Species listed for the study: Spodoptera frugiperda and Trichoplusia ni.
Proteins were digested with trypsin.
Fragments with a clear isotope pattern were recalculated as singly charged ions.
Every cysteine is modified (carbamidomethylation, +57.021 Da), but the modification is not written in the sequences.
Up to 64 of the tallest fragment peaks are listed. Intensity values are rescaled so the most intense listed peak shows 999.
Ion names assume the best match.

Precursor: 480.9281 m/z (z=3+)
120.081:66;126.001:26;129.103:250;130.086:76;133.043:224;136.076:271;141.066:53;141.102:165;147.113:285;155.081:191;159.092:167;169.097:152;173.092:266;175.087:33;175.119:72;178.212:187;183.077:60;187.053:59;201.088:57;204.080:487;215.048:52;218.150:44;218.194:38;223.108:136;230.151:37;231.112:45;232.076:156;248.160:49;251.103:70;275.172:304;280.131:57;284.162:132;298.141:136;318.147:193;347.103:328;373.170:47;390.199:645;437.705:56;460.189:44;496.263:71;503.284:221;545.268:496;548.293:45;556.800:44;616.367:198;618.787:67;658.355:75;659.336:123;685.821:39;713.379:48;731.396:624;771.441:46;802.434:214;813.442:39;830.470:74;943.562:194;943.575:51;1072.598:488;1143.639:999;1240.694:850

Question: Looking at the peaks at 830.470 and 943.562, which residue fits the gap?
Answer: A gap of 113.092 fits leucine or isoleucine (L/I), residue mass 113.084.

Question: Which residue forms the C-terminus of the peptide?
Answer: That is lysine (K).

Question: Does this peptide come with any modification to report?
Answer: No, there is none to report.

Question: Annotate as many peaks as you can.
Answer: 147.11 -> y1 +K; 248.16 -> y2 +T; 830.47 -> y7; 943.56 -> y8 +I; 1072.60 -> y9 +E; 1143.64 -> y10 +A; 1240.69 -> y11 +P; 201.09 -> b2 +EA; 298.14 -> b3 +P; 129.10 -> y1-H2O; 130.09 -> y1-NH3; 230.15 -> y2-H2O; 813.44 -> y7-NH3; 183.08 -> b2-H2O; 280.13 -> b3-H2O; 173.09 -> a2

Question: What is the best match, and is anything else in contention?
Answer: EAPAEISRPELTK - 99%